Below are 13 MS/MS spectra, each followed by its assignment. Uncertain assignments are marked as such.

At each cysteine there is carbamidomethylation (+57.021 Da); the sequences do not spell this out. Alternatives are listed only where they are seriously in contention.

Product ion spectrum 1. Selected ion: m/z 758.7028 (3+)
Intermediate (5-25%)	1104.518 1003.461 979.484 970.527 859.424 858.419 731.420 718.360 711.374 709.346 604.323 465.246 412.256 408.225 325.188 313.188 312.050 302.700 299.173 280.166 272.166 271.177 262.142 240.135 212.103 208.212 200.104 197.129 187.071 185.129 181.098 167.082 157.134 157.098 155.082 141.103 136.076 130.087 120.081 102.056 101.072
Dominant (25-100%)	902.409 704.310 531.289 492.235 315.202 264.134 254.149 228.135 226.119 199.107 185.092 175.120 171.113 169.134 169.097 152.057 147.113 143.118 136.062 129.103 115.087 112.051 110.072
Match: VAGALGPGVAT(ph)PVTTPTPDTEDK
Chance of being right: 95%
Backbone bonds with an ion: 11 of 22
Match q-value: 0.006
Fragment ions: 147.11: y1 | 262.14: y2 | 492.24: y4 | 704.31: y6 | 902.41: y8 | 1003.46: y9 | 1104.52: y10 | 171.11: b2 | 228.14: b3 | 299.17: b4 | 412.26: b5 | 129.10: y1-H2O | 130.09: y1-NH3 | 143.12: a2 | 271.18: a4 | 200.10: int(AGA) | 212.10: int(GPG) | 254.15: int(PGV) | 313.19: int(AGAL) | 325.19: int(LGPG) | 102.06: Imm-E

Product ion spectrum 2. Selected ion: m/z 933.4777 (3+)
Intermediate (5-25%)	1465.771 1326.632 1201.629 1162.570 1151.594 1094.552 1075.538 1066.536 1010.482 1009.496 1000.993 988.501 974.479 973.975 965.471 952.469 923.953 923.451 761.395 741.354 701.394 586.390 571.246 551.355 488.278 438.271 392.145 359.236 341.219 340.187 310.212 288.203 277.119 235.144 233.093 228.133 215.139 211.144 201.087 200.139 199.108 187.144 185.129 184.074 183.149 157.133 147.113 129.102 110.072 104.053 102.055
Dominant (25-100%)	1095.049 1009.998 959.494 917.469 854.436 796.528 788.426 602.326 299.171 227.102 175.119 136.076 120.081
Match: LANLYMDKETAEMFEDVPIVQLVK isolated at M+2
Chance of being right: 45%
Fragment ions: 147.11: y1 | 586.39: y5 | 796.53: y7 | 185.13: b2 | 299.17: b3 | 129.10: y1-H2O | 157.13: a2 | 310.21: int(VPI) | 341.22: int(IVQ) | 392.15: int(FED) | 438.27: int(PIVQ) | 551.36: int(PIVQL) | 102.06: Imm-E | 104.05: Imm-M | 120.08: Imm-F | 136.08: Imm-Y

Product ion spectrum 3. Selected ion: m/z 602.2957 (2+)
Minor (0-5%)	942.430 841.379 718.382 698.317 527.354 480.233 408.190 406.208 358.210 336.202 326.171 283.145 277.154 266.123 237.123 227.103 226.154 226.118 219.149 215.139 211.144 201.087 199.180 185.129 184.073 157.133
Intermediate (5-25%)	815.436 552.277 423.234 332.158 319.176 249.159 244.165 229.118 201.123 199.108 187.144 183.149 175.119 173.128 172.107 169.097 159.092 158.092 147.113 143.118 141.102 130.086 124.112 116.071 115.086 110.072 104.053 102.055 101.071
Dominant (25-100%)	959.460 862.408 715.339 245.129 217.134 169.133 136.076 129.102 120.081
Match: LMPFYESFR(me)
Chance of being right: 30%
Fragment ions: 336.20: y2 | 423.23: y3 | 552.28: y4 | 715.34: y5 | 862.41: y6 | 959.46: y7 | 480.23: y7++ | 245.13: b2 | 172.11: y1-NH3 | 319.18: y2-NH3 | 406.21: y3-NH3 | 698.32: y5-NH3 | 942.43: y7-NH3 | 217.13: a2 | 408.19: int(PFY) | 102.06: Imm-E | 104.05: Imm-M | 120.08: Imm-F | 136.08: Imm-Y

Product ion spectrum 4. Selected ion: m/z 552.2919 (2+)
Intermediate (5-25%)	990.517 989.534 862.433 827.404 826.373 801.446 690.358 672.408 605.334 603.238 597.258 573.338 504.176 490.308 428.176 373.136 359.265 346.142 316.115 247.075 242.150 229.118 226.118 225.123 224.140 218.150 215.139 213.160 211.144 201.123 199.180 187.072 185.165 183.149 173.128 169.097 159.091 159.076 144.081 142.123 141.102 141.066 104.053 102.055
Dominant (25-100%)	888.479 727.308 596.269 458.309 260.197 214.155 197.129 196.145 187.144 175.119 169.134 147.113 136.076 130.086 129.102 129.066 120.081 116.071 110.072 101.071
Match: QIGGE(me)DMVIK
Chance of being right: 85%
Backbone bonds with an ion: 6 of 9
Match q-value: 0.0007
Fragment ions: 147.11: y1 | 260.20: y2 | 359.27: y3 | 490.31: y4 | 605.33: y5 | 862.43: y8 | 242.15: b2 | 129.10: y1-H2O | 130.09: y1-NH3 | 224.14: b2-H2O | 225.12: b2-NH3 | 596.27: b6-H2O | 597.26: b6-NH3 | 727.31: b7-H2O | 826.37: b8-H2O | 101.07: a1 | 214.16: a2 | 316.12: int(GE(me)D) | 346.14: int(DMV) | 373.14: int(GGE(me)D) | 104.05: Imm-M

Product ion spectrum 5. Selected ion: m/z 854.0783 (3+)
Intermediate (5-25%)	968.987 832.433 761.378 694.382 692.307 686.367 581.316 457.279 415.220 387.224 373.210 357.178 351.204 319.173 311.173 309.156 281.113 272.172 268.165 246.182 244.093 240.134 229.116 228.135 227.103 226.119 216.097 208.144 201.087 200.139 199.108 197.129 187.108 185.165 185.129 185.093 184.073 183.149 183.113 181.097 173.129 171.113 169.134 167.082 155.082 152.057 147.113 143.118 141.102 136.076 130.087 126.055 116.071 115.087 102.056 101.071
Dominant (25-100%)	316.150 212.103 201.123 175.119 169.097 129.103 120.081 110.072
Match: unidentified

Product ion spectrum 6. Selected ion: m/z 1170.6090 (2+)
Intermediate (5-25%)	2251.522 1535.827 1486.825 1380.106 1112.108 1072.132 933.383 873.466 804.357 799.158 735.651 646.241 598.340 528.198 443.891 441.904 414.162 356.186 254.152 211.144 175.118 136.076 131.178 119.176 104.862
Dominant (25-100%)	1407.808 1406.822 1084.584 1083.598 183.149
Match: LPSDNNYEPLLPIFQYFLR isolated at M+1
Chance of being right: 90%
Backbone bonds with an ion: 7 of 18
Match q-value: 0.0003
Fragment ions: 175.12: y1 | 598.34: y4 | 873.47: y6 | 1083.60: y8 | 1406.82: y11 | 211.14: b2 | 804.36: b7 | 933.38: b8 | 183.15: a2 | 414.16: int(PSDN) | 136.08: Imm-Y

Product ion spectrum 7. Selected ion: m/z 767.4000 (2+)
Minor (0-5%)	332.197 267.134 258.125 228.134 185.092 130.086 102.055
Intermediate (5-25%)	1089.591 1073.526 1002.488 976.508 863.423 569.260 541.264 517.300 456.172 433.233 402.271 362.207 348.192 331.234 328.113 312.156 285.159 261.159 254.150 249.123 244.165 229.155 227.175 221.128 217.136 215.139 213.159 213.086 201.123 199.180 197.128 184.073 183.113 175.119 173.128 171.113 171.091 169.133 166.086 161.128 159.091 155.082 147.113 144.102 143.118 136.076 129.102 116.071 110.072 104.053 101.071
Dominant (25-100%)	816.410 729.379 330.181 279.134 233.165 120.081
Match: no reliable match

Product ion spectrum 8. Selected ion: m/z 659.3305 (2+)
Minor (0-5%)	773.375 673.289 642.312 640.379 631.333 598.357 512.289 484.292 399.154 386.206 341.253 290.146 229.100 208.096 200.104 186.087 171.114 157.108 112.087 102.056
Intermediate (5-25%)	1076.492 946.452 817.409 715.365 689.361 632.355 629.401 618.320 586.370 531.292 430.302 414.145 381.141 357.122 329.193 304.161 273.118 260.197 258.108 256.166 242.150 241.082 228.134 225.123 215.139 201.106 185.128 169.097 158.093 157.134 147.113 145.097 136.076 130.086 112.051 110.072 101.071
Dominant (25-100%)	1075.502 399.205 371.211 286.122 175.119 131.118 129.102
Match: LQEEQASQIDR isolated at M+1
Chance of being right: 99%
Backbone bonds with an ion: 8 of 10
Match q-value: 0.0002
Fragment ions: 175.12: y1 | 290.15: y2 | 531.29: y4 | 618.32: y5 | 689.36: y6 | 817.41: y7 | 946.45: y8 | 1075.50: y9 | 242.15: b2 | 157.11: y1-H2O | 158.09: y1-NH3 | 273.12: y2-NH3 | 386.21: y3-NH3 | 225.12: b2-NH3 | 101.07: Imm-Q | 102.06: Imm-E | 112.09: Imm-R-NH3

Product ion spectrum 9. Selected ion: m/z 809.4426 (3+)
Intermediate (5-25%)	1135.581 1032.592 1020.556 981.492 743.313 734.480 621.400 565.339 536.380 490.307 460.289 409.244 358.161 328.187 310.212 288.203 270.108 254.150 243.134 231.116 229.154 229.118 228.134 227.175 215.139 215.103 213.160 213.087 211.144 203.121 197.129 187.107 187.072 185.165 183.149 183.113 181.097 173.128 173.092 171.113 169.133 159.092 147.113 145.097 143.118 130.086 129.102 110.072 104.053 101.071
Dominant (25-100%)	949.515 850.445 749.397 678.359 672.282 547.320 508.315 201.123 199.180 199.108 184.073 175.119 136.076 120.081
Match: LLPTPLVGPDTSVDAVTAMSTALR isolated at M+1
Chance of being right: 99%
Backbone bonds with an ion: 12 of 23
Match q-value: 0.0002
Fragment ions: 175.12: y1 | 288.20: y2 | 460.29: y4 | 547.32: y5 | 678.36: y6 | 749.40: y7 | 850.45: y8 | 949.52: y9 | 1020.56: y10 | 1135.58: y11 | 227.18: b2 | 734.48: b7 | 199.18: a2 | 254.15: int(VGP) | 270.11: int(GPD) | 310.21: int(PLV) | 409.24: int(LPTP) | 508.32: int(PTPLV) | 104.05: Imm-M

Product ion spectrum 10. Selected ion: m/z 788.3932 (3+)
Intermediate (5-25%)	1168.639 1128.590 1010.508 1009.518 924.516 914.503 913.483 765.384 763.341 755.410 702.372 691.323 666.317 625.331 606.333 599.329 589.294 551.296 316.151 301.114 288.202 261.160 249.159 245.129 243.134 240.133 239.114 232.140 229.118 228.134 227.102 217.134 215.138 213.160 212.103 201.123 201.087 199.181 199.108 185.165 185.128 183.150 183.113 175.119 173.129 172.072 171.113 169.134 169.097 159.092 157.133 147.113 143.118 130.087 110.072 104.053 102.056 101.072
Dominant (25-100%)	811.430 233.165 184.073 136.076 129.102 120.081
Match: FLESDVFNQNPFLSVSYLSR isolated at M+1
Chance of being right: 50%
Next best: FLESDVFN(deam)QNPFLSVSYLSR, probability 20%; FLESDVFNQN(deam)PFLSVSYLSR, probability 15%; FLESDVFNQ(deam)NPFLSVSYLSR, probability 5%
Fragment ions for the first candidate: 175.12: y1 | 625.33: y5 | 811.43: y7 | 924.52: y8 | 1168.64: y10 | 261.16: b2 | 233.17: a2 | 101.07: Imm-Q | 102.06: Imm-E | 120.08: Imm-F | 136.08: Imm-Y

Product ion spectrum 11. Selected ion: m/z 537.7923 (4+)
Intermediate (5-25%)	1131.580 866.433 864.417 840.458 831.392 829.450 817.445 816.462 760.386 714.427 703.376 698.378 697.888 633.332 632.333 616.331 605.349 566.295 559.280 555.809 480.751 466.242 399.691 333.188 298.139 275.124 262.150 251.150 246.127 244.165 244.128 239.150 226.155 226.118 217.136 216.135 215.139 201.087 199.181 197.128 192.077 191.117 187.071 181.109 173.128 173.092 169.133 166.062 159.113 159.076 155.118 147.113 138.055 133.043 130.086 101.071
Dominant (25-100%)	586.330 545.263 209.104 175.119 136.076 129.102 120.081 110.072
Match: ILHHSVETVYQQSRPQPK isolated at M+1
Chance of being right: 90%
Backbone bonds with an ion: 5 of 17
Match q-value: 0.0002
Fragment ions: 147.11: y1 | 244.17: y2 | 840.46: y7 | 1131.58: y9 | 566.30: y9++ | 251.15: b4++ | 129.10: y1-H2O | 130.09: y1-NH3 | 226.16: y2-H2O | 199.18: a2 | 101.07: Imm-Q | 110.07: Imm-H | 136.08: Imm-Y

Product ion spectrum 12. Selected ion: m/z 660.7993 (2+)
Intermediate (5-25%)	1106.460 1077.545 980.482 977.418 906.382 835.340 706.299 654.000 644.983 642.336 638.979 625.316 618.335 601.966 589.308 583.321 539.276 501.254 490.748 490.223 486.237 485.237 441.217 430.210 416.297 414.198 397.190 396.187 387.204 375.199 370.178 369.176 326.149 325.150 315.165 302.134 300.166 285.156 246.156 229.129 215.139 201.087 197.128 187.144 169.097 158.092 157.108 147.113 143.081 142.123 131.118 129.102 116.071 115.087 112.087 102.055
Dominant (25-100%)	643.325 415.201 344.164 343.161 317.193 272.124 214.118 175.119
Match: LTEAAETDDGE(me)R
Chance of being right: 85%
Backbone bonds with an ion: 8 of 11
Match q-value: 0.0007
Fragment ions: 175.12: y1 | 375.20: y3 | 490.22: y4 | 706.30: y6 | 835.34: y7 | 906.38: y8 | 977.42: y9 | 1106.46: y10 | 215.14: b2 | 157.11: y1-H2O | 158.09: y1-NH3 | 300.17: y2-H2O | 197.13: b2-H2O | 187.14: a2 | 272.12: int(EAA) | 302.13: int(TEA) | 102.06: Imm-E | 112.09: Imm-R-NH3

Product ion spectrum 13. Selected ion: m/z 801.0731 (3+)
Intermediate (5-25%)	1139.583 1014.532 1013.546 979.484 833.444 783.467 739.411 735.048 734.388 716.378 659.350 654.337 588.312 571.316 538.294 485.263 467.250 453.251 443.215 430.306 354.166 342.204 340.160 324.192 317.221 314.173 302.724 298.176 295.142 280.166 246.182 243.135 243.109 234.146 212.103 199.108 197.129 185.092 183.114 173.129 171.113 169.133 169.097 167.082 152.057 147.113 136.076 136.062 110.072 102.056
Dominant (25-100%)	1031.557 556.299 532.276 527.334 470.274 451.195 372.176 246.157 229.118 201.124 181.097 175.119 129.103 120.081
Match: QPNQPVT(ph)PSLLNPTVYTPPTR isolated at M+1
Chance of being right: 65%
Next best: QPNQPVTPS(ph)LLNPTVYTPPTR isolated at M+1, probability 20%
Fragment ions for the first candidate: 175.12: y1 | 470.27: y4 | 571.32: y5 | 734.39: y6 | 833.44: y7 | 1031.56: y9 | 340.16: b3 | 453.25: y4-NH3 | 716.38: y6-H2O | 1013.55: y9-H2O | 1014.53: y9-NH3 | 451.20: b4-NH3 | 280.17: int(PSL-H2O) | 298.18: int(PSL) | 136.08: Imm-Y

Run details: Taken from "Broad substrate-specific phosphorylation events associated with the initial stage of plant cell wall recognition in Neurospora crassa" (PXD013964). Sample: Neurospora crassa. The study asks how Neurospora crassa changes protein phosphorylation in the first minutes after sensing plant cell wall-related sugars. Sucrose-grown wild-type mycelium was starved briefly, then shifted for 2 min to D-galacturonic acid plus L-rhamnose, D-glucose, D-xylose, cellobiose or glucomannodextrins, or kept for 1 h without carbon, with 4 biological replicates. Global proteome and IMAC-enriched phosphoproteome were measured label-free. Protein digestion was performed with trypsin. The spectra were recorded on Q Exactive.